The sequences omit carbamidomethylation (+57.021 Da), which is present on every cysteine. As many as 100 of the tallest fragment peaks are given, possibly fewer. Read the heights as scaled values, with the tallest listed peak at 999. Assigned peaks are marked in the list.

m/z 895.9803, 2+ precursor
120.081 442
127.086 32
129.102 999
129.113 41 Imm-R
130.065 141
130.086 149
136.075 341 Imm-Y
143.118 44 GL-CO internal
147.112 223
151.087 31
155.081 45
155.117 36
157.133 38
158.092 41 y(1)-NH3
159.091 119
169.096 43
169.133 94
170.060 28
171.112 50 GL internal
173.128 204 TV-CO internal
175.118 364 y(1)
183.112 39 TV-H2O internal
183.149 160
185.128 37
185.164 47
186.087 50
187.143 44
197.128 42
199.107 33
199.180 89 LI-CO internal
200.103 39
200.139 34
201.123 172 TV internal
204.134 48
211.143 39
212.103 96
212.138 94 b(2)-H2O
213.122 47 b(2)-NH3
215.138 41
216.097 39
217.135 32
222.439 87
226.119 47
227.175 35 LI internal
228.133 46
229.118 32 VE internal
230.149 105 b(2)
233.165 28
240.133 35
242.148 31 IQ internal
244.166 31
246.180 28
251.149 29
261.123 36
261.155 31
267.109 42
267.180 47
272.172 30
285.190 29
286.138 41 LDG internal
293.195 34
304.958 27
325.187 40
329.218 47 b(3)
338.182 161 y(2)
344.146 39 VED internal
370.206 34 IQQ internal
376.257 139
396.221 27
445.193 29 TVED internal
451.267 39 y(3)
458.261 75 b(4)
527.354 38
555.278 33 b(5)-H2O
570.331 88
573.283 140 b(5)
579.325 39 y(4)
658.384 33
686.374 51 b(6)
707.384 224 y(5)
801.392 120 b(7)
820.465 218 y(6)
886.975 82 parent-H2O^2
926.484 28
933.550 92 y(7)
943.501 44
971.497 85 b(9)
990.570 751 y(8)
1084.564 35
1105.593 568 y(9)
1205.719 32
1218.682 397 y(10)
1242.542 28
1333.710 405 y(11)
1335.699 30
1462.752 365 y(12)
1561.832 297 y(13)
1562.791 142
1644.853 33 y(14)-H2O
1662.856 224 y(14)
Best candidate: KTVEDLDGLIQQIYR
How sure: 99%
Elemental formula: C79H131N21O26
Monoisotopic mass: 1789.9574 Da
Error: -6.3 ppm
Share of listed intensity explained: 58%
Bond coverage: 14 of 14
Source protein: A-kinase anchor protein 8-like (Akap8l, Q9R0L7)
Organism: Mus musculus

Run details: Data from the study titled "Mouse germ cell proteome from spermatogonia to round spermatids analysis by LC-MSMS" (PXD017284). Material from Mus musculus was analysed. The peptides result from digestion with trypsin. The spectra come from Q Exactive HF, and fragmentation was by HCD.